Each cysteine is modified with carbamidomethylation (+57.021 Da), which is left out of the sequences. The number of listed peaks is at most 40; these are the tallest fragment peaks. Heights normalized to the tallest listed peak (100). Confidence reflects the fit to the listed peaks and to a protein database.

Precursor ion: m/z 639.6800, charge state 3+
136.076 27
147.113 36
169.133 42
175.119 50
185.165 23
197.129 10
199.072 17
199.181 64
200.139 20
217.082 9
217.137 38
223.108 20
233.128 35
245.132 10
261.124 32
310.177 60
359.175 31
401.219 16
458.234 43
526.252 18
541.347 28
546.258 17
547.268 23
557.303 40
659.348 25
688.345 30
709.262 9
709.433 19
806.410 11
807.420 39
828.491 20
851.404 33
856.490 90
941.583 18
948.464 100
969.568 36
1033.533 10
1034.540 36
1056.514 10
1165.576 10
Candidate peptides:
1) RTGIIVSELPYMVGPER - 0.99
Modified residues: none; Formula: C85H141N23O25S; Calculated mass: 1916.0190 Da; Mass error: -0.4 ppm; Bond coverage: 9 of 16
Fragment assignments: 175.12 y1 | 401.22 y3 | 458.23 y4 | 557.30 y5 | 688.35 y6 | 851.40 y7 | 948.46 y8 | 541.35 b5 | 856.49 b8 | 969.57 b9 | 709.43 b7-H2O | 828.49 a8 | 941.58 a9 | 199.07 internal-SE-H2O | 217.08 internal-SE | 233.13 internal-PY-CO | 261.12 internal-PY | 136.08 Imm-Y

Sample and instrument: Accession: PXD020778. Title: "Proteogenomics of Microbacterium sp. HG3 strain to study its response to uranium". The specimen is from Microbacterium sp. Sample details: strain: HG3. The protein sample was treated with trypsin for digestion. The instrument was Q Exactive HF.